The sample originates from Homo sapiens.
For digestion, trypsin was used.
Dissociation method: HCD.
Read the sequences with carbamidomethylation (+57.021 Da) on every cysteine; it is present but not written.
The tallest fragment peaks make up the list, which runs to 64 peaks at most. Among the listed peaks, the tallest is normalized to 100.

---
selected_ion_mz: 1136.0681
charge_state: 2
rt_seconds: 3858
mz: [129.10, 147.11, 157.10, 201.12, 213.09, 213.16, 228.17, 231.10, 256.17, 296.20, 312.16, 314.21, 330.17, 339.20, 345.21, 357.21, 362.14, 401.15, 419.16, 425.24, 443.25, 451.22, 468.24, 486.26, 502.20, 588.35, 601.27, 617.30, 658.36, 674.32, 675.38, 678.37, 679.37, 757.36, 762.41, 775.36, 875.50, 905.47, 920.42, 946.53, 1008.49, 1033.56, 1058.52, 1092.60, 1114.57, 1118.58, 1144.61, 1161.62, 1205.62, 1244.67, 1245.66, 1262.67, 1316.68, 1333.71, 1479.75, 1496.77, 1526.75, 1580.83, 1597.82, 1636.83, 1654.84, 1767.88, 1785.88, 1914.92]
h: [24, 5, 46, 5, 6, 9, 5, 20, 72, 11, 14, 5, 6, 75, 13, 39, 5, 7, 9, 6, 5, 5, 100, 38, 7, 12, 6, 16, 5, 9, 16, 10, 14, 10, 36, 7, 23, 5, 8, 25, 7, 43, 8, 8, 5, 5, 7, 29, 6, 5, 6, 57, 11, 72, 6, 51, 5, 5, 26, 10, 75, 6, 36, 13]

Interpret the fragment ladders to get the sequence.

The precursor appears at m/z 1136.0681 with charge 2+; its neutral mass is 2270.122 Da.

In the y series, reading runs from the C-terminus and begins at water plus a proton (19.018):
y1 147.11: +128.09 = K
y3 345.21: +198.10 = a gap (could be P + T, in either order)
y5 588.35: +243.14 = a gap (could be D + K, or R + S, in either order)
y6 675.38: +87.03 = S
y7 762.41: +87.03 = S
y8 875.50: +113.09 = L/I
y9 946.53: +71.03 = A
y10 1033.56: +87.03 = S
y11 1161.62: +128.06 = Q
y12 1262.67: +101.05 = T
y13 1333.71: +71.04 = A
y14 1496.77: +163.06 = Y
y15 1597.82: +101.05 = T
y16 1654.84: +57.02 = G
y17 1785.88: +131.04 = M
y18 1914.92: +129.04 = E
MH+ - last y ion: 356.21 = an unresolved gap

b series, read from the N-terminus, starting from a proton (1.007):
b ion 157.10: +156.09 = a gap (could be R, or G + V, in either order)
b ion 256.17: +99.07 = V
b ion 357.21: +101.04 = T
b ion 486.26: +129.05 = E
b ion 617.30: +131.04 = M
b ion 674.32: +57.02 = G
b ion 775.36: +101.04 = T

What the steps support is (156.09 Da)VTEMGTYATQSALSS(243.14 Da)(198.10 Da)K; they leave the rest open. L stands for leucine or isoleucine, which have the same mass.

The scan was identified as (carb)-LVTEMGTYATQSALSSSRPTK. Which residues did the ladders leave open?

(carb)-L weighs 156.090, for the gap of 156.09.
SR weighs 243.133, for the gap of 243.14.
PT weighs 198.100, for the gap of 198.10.
Whole peptide: calculated 2270.121 Da, measured 2270.122.

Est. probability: 0.99
Fragment ions:
ion	m/z
a1	129.10
y1	147.11
b1	157.10
internal VT	201.12
internal TE-H2O	213.09
a2	228.17
internal TE	231.10
b2	256.17
internal VTE-H2O	312.16
internal VTE	330.17
b3-H2O	339.20
y3	345.21
b3	357.21
internal TEM	362.14
internal TEMG	419.16
b4-H2O	468.24
b4	486.26
y5	588.35
b5	617.30
y6-NH3	658.36
b6	674.32
y6	675.38
b7-H2O	757.36
y7	762.41
b7	775.36
y8	875.50
b8-H2O	920.42
y9	946.53
y19++	1008.49
y10	1033.56
y11	1161.62
y12-H2O	1244.67
y12	1262.67
y13-NH3	1316.68
y13	1333.71
y14-NH3	1479.75
y14	1496.77
y15	1597.82
y16-H2O	1636.83
y16	1654.84
y17-H2O	1767.88
y17	1785.88
y18	1914.92